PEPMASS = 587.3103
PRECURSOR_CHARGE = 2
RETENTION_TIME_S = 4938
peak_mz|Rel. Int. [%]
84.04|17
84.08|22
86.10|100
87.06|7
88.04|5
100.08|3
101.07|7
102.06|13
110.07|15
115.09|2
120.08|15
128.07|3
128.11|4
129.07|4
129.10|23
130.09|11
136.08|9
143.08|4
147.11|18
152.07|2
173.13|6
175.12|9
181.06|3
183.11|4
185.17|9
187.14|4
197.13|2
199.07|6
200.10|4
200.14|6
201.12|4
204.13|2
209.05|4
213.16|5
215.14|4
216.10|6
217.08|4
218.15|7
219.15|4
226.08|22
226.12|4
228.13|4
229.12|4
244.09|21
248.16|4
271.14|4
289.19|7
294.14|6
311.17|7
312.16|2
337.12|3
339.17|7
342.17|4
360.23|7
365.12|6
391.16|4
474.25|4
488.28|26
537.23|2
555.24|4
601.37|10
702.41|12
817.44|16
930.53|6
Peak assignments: 147.11 [y1 +K] | 218.15 [y2 +A] | 289.19 [y3 +A] | 360.23 [y4 +A] | 488.28 [y6 +GA] | 601.37 [y7 +L] | 702.41 [y8 +T] | 817.44 [y9 +D] | 930.53 [y10 +L] | 244.09 [b2 +EN] | 129.10 [y1-18] | 130.09 [y1-17] | 200.14 [y2-18] | 201.12 [y2-17] | 226.08 [b2-18] | 339.17 [b3-18] | 555.24 [b5-18] | 102.06 [a1] | 216.10 [a2] | 101.07 [internal GA-28] | 115.09 [internal AA-28] | 129.07 [internal GA] | 143.08 [internal AA] | 187.14 [internal TL-28] | 197.13 [internal TL-18] | 199.07 [internal DT-18] | 200.10 [internal GAA] | 215.14 [internal TL] | 217.08 [internal DT] | 228.13 [internal NL] | 229.12 [internal LD] | 271.14 [internal GAAA] | 84.04 [immonium E-18] | 84.08 [immonium K-17] | 86.10 [immonium L/I] | 87.06 [immonium N] | 88.04 [immonium D]
Rank 1: ENLDTLGAAAAK (high, 99%)
PTMs: none
Theoretical neutral mass: 1172.6037 Da
Error: +2.0 ppm
Explained intensity: 75%
Bonds covered: 9 of 11
Cleavage: one end was not made by the enzyme
Residues the ladder does not order: E1-N2, G7-A8

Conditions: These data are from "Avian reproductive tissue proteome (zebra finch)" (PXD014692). Sample species: Taeniopygia guttata. Sample details: run type: fraction series; extract: RIPA buffer protein extract, SDS-PAGE in-gel tryptic digest. The protein sample was treated with trypsin for digestion. These are HCD spectra acquired on Q Exactive.